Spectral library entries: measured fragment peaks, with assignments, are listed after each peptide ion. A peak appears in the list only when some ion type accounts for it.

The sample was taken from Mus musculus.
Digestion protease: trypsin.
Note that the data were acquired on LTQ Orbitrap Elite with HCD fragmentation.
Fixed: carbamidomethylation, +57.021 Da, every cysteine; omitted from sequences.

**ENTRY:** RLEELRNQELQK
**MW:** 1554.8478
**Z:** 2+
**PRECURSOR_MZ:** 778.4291
(129.102 16) [y1-H2O]
(147.112 4) [y1]
(258.144 5) [y2-NH3]
(399.237 9) [b3]
(528.280 11) [b4]
(570.808 5) [y9-NH3++]
(576.295 5) [b9-NH3++]
(584.806 11) [b9++]
(641.355 8) [b5]
(700.376 5) [y11++]
(705.377 9) [b11++]
(769.412 23) [parent-H2O++]
(769.905 100) [parent-NH3++]
(1010.567 4) [y8-H2O]
(1028.578 6) [y8]
(1151.576 7) [b9-NH3]
(1399.726 7) [y11]
How sure: 0.98